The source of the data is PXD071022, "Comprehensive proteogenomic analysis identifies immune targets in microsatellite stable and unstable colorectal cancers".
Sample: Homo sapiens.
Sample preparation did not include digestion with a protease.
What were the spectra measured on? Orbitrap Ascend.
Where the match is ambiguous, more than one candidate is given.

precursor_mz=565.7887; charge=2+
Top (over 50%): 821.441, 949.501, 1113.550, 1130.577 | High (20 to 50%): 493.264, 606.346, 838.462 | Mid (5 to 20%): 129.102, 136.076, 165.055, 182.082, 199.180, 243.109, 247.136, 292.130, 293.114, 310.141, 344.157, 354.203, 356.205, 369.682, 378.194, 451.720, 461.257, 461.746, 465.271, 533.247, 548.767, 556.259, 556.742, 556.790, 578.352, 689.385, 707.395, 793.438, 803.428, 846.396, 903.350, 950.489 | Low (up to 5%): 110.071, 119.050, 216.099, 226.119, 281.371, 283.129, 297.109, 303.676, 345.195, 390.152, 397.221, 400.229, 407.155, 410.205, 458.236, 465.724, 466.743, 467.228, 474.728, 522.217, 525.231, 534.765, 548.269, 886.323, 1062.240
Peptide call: RQAHLTNQY
Reliability: 99%
Alternative assignments: none close
Modifications: none; Elemental formula: C48H75N17O15; Theoretical neutral mass: 1129.5629 Da; Cleavages seen: 6 of 8; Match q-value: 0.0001; Protein match: Polyadenylate-binding protein 1 (PABPC1, P11940); Organism: Homo sapiens; Observed mass: 1129.563 Da; Residues the ladder does not order: R1-A3
Labelled peaks:
m/z 1130.577: p
m/z 949.501: b8
m/z 821.441: b7
m/z 606.346: b5
m/z 493.264: b4
m/z 136.076: Y immonium
m/z 707.395: b6
m/z 293.114: y2-17
m/z 182.082: y1
m/z 354.203: b6(2+)
m/z 803.428: b7-18
m/z 578.352: a5
m/z 247.136: b4(2+)
m/z 292.130: y2-18
m/z 243.109: int(NQ)
m/z 689.385: b6-18
m/z 793.438: a7
m/z 344.157: int(TNQ)
m/z 556.790: p-18(2+)
m/z 465.271: a4
m/z 310.141: y2
m/z 356.205: b3
m/z 110.071: H immonium
m/z 466.743: b8-17(2+)
m/z 303.676: b5(2+)
m/z 407.155: y3-17
m/z 345.195: b6-18(2+)
m/z 525.231: y4
m/z 216.099: int(TN)